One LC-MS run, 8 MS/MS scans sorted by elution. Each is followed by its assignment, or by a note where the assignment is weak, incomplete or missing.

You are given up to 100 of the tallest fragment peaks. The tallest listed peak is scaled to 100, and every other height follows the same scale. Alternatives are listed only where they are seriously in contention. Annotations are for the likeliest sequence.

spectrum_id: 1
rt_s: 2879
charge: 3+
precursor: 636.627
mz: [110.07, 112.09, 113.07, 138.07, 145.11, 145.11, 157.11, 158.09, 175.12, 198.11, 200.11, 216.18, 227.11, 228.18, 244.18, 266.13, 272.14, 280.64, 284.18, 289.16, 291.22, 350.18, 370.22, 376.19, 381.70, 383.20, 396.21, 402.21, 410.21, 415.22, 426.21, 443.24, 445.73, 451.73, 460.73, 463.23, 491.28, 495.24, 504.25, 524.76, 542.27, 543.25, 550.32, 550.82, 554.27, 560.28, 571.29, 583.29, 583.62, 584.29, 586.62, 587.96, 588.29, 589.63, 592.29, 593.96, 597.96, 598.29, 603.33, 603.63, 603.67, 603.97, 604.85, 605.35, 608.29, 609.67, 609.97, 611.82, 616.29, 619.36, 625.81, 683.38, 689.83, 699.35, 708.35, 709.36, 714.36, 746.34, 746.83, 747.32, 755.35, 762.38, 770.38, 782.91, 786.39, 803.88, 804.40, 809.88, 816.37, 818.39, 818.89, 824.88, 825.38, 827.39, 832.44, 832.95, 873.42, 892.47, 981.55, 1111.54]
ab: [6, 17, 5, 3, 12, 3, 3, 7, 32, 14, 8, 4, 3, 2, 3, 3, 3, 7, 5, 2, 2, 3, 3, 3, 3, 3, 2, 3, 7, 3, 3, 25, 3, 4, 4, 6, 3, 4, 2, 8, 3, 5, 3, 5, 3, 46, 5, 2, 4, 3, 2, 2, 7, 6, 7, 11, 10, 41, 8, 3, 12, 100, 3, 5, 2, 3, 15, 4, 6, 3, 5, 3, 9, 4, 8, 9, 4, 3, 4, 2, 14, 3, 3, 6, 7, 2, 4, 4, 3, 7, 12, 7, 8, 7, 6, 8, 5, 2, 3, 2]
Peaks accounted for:
175.12  y1
289.16  y2
376.19  y3
463.23  y4
560.28  y5
280.64  y5^2
402.21  y7^2
445.73  y8^2
524.76  y10^2
157.11  y1-H2O
158.09  y1-NH3
272.14  y2-NH3
542.27  y5-H2O
543.25  y5-NH3
699.35  y6-NH3
350.18  y6-NH3^2
786.39  y7-NH3
873.42  y8-NH3
616.29  y13-H3PO4^2
689.83  y14-H3PO4^2
755.35  y15-H3PO4^2
415.22  b2-NH3
762.38  b6-H3PO4
381.70  b6-H3PO4^2
410.21  b7-H3PO4^2
460.73  b8-H3PO4^2
504.25  b9-H3PO4^2
625.81  b11-H3PO4^2
818.39  b15-H3PO4^2
603.97  precursor-H3PO4^3
112.09  imm R-NH3
145.11  cleaved tag
818.89  b15-H3PO4^2 isotope
Matches: {"[iTRAQ4plex]-RMFGGS[Phospho]GTSSRPSSNR": "high"}
Theoretical neutral mass: 1906.8591 Da; Matched intensity: 48%; From protein: Vimentin (Vim, P20152); Taxon: Mus musculus; Measured neutral mass: 1906.859 Da

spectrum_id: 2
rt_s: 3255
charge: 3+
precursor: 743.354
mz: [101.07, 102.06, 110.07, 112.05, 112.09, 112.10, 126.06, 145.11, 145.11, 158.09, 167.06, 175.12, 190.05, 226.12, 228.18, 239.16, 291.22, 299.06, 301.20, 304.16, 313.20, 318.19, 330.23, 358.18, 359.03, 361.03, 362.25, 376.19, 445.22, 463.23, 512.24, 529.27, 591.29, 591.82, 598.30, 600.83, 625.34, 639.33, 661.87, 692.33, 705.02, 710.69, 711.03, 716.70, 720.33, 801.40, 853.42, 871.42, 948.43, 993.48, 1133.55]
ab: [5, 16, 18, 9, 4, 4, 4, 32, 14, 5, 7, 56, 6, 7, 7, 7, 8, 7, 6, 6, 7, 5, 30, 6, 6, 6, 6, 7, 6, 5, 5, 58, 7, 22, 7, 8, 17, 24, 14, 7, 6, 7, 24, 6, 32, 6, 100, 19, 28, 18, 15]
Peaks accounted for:
175.12  y1
304.16  y2
529.27  y4
376.19  b3
463.23  b4
591.29  b5
720.33  b6
948.43  b8
639.33  b10^2
158.09  y1-NH3
512.24  y4-NH3
598.30  y5-H3PO4
853.42  y8-H3PO4
591.82  y10-H3PO4^2
358.18  b3-H2O
445.22  b4-H2O
801.40  b14-H3PO4^2
692.33  a6
710.69  precursor-H3PO4^3
226.12  internal-PQ
330.23  internal-GK[iTRAQ4plex]
101.07  imm Q
102.06  imm E
112.09  imm R-NH3
145.11  cleaved tag
Matches: {"[iTRAQ4plex]-SGSSQELDGK[iTRAQ4plex]PSAS[Phospho]PQER": "fairly high"}
Theoretical neutral mass: 2227.0362 Da; Matched intensity: 66%; From protein: Serine/arginine repetitive matrix protein 2 (Srrm2, Q8BTI8); Taxon: Mus musculus; Measured neutral mass: 2227.040 Da

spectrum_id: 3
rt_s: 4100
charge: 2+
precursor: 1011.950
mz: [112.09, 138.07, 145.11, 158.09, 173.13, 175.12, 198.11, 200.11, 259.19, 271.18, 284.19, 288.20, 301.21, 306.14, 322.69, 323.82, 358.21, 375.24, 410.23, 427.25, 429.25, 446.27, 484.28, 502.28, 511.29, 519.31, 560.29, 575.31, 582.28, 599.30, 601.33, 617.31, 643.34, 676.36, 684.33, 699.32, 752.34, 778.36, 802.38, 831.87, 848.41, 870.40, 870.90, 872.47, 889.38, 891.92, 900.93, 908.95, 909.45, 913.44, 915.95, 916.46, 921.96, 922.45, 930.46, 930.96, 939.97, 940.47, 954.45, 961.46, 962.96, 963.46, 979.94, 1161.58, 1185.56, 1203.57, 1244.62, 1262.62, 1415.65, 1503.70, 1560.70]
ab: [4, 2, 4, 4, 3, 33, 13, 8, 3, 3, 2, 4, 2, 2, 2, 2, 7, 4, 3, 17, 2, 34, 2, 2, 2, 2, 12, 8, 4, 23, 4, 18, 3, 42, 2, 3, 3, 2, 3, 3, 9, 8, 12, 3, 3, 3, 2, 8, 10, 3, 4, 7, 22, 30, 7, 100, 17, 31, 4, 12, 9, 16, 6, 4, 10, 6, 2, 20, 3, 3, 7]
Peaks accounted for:
175.12  y1
288.20  y2
375.24  y3
446.27  y4
575.31  y5
676.36  y6
301.21  b1
502.28  b4
617.31  b5
158.09  y1-NH3
271.18  y2-NH3
358.21  y3-NH3
429.25  y4-NH3
961.46  y9-CH4SO
427.25  b3-H2O
484.28  b4-H2O
599.30  b5-H2O
962.96  precursor-H3PO4^2
112.09  imm R-NH3
145.11  cleaved tag
963.46  precursor-H3PO4^2 isotope
Matches: {"[iTRAQ4plex]-RGSGDTS[Phospho]ISM[Oxidation]DTEASIR": "low", "[iTRAQ4plex]-RGSGDT[Phospho]SISM[Oxidation]DTEASIR": "very low", "[iTRAQ4plex]-RGSGDTSIS[Phospho]M[Oxidation]DTEASIR": "very low", "[iTRAQ4plex]-RGS[Phospho]GDTSISM[Oxidation]DTEASIR": "very low"}
Too few site-determining ions to place the modification firmly.
From protein: Leucine-rich repeat flightless-interacting protein 1 (Lrrfip1, Q3UZ39); Taxon: Mus musculus; Measured neutral mass: 2021.885 Da

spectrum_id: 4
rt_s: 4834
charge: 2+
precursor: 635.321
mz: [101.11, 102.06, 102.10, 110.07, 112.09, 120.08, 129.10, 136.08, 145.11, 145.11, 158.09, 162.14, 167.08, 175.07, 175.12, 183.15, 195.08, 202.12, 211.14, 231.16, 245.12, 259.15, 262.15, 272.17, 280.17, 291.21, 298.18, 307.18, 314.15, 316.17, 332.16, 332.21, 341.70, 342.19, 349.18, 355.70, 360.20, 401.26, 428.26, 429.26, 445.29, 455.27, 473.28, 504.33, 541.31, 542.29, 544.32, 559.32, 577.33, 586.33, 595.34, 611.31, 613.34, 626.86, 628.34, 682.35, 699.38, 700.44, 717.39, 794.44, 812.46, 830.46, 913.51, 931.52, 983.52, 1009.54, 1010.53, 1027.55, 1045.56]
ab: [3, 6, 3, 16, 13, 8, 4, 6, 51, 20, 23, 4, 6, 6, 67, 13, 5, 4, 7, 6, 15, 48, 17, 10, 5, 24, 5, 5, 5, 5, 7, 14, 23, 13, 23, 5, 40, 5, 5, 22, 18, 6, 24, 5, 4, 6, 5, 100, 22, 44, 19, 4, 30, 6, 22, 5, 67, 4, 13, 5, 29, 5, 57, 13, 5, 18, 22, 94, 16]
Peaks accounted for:
175.12  y1
262.15  y2
349.18  y3
559.32  y5
280.17  y5^2
259.15  b1
360.20  b2
473.28  b3
544.32  b4
158.09  y1-NH3
245.12  y2-NH3
332.16  y3-NH3
541.31  y5-H2O
542.29  y5-NH3
628.34  y6-H3PO4
699.38  y7-H3PO4
812.46  y8-H3PO4
913.51  y9-H3PO4
342.19  b2-H2O
455.27  b3-H2O
613.34  b5-H3PO4
231.16  a1
332.21  a2
445.29  a3
586.33  precursor-H3PO4^2
175.07  internal-SS
183.15  internal-PL-CO
211.14  internal-PL
298.18  internal-PLS
112.09  imm R-NH3
145.11  cleaved tag
Matches: {"[iTRAQ4plex]-NTLAS[Phospho]PLSSR": "high"}
Theoretical neutral mass: 1268.6248 Da; Matched intensity: 64%; From protein: E3 ubiquitin-protein ligase RNF168 (Rnf168, Q80XJ2); Taxon: Mus musculus; Measured neutral mass: 1268.627 Da

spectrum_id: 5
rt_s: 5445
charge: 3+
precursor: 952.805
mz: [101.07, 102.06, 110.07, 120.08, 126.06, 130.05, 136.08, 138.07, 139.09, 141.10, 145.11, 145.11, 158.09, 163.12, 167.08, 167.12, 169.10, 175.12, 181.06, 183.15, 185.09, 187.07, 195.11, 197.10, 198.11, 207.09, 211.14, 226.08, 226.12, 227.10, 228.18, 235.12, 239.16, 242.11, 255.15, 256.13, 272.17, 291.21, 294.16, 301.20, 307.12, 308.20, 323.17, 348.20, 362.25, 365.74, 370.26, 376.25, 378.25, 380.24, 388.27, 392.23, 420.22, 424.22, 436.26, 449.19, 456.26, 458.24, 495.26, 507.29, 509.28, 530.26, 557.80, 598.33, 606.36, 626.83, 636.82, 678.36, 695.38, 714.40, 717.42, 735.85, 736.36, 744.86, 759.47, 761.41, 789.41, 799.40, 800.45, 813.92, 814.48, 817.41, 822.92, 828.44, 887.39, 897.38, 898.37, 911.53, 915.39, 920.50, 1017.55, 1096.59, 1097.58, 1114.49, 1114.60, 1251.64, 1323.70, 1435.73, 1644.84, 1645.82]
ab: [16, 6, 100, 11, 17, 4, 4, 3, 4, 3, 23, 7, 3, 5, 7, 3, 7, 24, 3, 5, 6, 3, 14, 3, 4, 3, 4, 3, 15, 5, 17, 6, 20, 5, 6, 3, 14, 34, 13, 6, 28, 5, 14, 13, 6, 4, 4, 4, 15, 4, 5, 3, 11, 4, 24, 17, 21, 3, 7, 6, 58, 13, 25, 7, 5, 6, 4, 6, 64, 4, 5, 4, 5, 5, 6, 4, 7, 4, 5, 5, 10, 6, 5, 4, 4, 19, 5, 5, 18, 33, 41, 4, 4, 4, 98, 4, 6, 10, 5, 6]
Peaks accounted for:
175.12  y1
272.17  y2
598.33  y5
695.38  y6
348.20  y6^2
920.50  y8
1017.55  y9
509.28  y9^2
1114.60  y10
557.80  y10^2
1435.73  y13
799.40  y22^3
915.39  b6
158.09  y1-NH3
255.15  y2-NH3
678.36  y6-NH3
1096.59  y10-H2O
1097.58  y10-NH3
530.26  b3-H3PO4
817.41  b6-H3PO4
897.38  b6-H2O
898.37  b6-NH3
449.19  b6-H2O^2
626.83  b10-H3PO4^2
1323.70  b11-H3PO4
1644.84  b14-H3PO4
822.92  b14-H3PO4^2
887.39  a6
141.10  internal-AP-CO
167.08  internal-PS-H2O
167.12  internal-PP-CO
169.10  internal-AP
183.15  internal-LP-CO
185.09  internal-PS
195.11  internal-PP
211.14  internal-LP
226.12  internal-PQ
235.12  internal-HP
256.13  internal-APS
308.20  internal-LPP
323.17  internal-PPQ
420.22  internal-PPPQ
424.22  internal-QPPT
436.26  internal-PPIQ
507.29  internal-PPIQA
101.07  imm Q
110.07  imm H
145.11  cleaved tag
Matches: {"[iTRAQ4plex]-RC[Carbamidomethyl]S[Phospho]SSLPPIQAPSHPPPQPPTQPR": "low", "[iTRAQ4plex]-RC[Carbamidomethyl]SS[Phospho]SLPPIQAPSHPPPQPPTQPR": "low"}
Too few site-determining ions to place the modification firmly.
From protein: Rho GTPase-activating protein 17 (Arhgap17, Q3UIA2); Taxon: Mus musculus; Measured neutral mass: 2855.393 Da

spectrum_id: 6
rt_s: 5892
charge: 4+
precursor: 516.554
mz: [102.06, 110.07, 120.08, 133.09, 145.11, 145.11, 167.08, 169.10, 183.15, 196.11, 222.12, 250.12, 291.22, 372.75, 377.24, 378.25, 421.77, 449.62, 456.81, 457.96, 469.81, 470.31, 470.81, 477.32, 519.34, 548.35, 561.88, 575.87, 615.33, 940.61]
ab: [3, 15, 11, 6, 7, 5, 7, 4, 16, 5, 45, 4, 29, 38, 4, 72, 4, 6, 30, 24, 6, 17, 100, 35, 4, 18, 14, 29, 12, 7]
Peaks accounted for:
291.22  y1
378.25  y2
477.32  y3
548.35  y4
372.75  b4^2
940.61  b6
470.81  b6^2
519.34  b7^2
575.87  b8^2
169.10  internal-PA
102.06  imm E
145.11  cleaved tag
Matches: {"[iTRAQ4plex]-EVVK[iTRAQ4plex]PVPITS[Phospho]PAVSK[iTRAQ4plex]": "fairly high", "[iTRAQ4plex]-EVVK[iTRAQ4plex]PVPIT[Phospho]SPAVSK[iTRAQ4plex]": "very low"}
Too few site-determining ions to place the modification firmly.
Theoretical neutral mass: 2062.1805 Da; Matched intensity: 60%; From protein: PDZ and LIM domain protein 5 (Pdlim5, Q8CI51); Taxon: Mus musculus; Measured neutral mass: 2062.187 Da

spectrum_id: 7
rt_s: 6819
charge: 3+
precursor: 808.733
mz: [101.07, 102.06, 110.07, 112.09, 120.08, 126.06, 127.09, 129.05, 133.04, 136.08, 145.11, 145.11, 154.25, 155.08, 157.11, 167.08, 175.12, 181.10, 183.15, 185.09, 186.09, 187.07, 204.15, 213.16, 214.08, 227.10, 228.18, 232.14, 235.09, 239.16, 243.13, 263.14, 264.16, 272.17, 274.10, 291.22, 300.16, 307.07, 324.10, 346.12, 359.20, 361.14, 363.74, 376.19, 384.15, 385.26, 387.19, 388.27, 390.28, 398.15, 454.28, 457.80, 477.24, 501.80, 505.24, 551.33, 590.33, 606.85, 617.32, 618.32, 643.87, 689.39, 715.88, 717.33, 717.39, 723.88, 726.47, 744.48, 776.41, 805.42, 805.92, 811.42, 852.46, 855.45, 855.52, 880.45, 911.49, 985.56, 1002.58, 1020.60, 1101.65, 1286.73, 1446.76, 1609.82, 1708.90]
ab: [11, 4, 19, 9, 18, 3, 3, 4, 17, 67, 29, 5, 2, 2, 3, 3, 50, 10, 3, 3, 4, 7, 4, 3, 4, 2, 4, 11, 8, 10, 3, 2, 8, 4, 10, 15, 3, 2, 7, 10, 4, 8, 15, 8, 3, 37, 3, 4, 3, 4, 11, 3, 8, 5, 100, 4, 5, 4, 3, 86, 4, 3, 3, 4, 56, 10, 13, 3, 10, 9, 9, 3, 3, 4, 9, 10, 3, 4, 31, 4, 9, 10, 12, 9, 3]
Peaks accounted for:
175.12  y1
385.26  y3
232.14  b1
376.19  b3
505.24  b4
618.32  b5
717.39  b6
880.45  b7
157.11  y1-H2O
454.28  y4-H3PO4
726.47  y5-H3PO4
363.74  y5-H3PO4^2
855.52  y6-H3PO4
1002.58  y7-H3PO4
501.80  y7-H3PO4^2
1101.65  y8-H3PO4
551.33  y8-H3PO4^2
1286.73  y10-H3PO4
643.87  y10-H3PO4^2
1446.76  y11-H3PO4
723.88  y11-H3PO4^2
1609.82  y12-H3PO4
805.42  y12-H3PO4^2
1708.90  y13-H3PO4
911.49  y14-H3PO4^2
204.15  a1
477.24  a4
590.33  a5
689.39  a6
852.46  a7
186.09  internal-GQ
187.07  internal-GE
213.16  internal-IV
243.13  internal-EI
263.14  internal-VY
274.10  internal-SGE
300.16  internal-GEI
324.10  internal-YC[Carbamidomethyl]
346.12  internal-C[Carbamidomethyl]GQ
387.19  internal-SGEI
101.07  imm Q
102.06  imm E
112.09  imm R-NH3
120.08  imm F
133.04  imm C(cam)
136.08  imm Y
145.11  cleaved tag
805.92  y12-H3PO4^2 isotope
Matches: {"[iTRAQ4plex]-SSGEIVYC[Carbamidomethyl]GQVFEK[iTRAQ4plex]S[Phospho]PLR": "high"}
Theoretical neutral mass: 2423.1800 Da; Matched intensity: 80%; From protein: Large ribosomal subunit protein eL20 (Rpl18a, P62717); Taxon: Mus musculus; Measured neutral mass: 2423.177 Da

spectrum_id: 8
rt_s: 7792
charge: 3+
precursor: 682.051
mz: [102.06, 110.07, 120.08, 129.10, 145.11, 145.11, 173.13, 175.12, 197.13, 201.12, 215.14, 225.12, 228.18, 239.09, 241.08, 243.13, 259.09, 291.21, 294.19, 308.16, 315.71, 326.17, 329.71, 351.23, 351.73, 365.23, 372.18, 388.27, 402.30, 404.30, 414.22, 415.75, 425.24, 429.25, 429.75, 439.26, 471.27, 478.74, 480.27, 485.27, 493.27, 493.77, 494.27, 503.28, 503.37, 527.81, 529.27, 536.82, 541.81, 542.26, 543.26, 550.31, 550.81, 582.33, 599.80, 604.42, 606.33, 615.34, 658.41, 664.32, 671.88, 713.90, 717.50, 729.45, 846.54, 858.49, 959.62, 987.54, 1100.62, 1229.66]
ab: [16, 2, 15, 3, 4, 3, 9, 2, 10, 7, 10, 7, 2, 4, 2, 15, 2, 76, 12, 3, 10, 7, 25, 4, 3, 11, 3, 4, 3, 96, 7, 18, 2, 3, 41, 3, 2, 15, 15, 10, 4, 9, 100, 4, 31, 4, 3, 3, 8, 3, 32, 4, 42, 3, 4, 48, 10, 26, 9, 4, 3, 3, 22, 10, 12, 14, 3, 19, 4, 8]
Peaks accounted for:
291.21  y1
404.30  y2
503.37  y3
604.42  y4
717.50  y5
846.54  y6
959.62  y7
414.22  b5^2
478.74  b6^2
543.26  b7^2
599.80  b8^2
664.32  b9^2
294.19  b3-H3PO4^2
658.41  b4-H3PO4
329.71  b4-H3PO4^2
729.45  b5-H3PO4
365.23  b5-H3PO4^2
858.49  b6-H3PO4
429.75  b6-H3PO4^2
987.54  b7-H3PO4
494.27  b7-H3PO4^2
1100.62  b8-H3PO4
550.81  b8-H3PO4^2
1229.66  b9-H3PO4
615.34  b9-H3PO4^2
671.88  b10-H3PO4^2
173.13  internal-TV-CO
197.13  internal-LT-H2O
201.12  internal-TV
215.14  internal-LT
225.12  internal-EL-H2O
241.08  internal-EE-H2O
243.13  internal-EL
259.09  internal-EE
372.18  internal-EEL
102.06  imm E
145.11  cleaved tag
Matches: {"[iTRAQ4plex]-T[Phospho]K[iTRAQ4plex]SAAEELELTVLK[iTRAQ4plex]": "low", "[iTRAQ4plex]-TK[iTRAQ4plex]S[Phospho]AAEELELTVLK[iTRAQ4plex]": "low"}
Too few site-determining ions to place the modification firmly.
From protein: Alpha-catulin (Ctnnal1, O88327); Taxon: Mus musculus; Measured neutral mass: 2043.131 Da

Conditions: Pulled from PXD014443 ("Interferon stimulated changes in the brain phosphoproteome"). Material from Mus musculus was analysed. Conditions of this sample: material: primary astrocytes; extract: singly phosphorylated peptides; fraction: 2. The protease used was trypsin. Instrument: Q Exactive.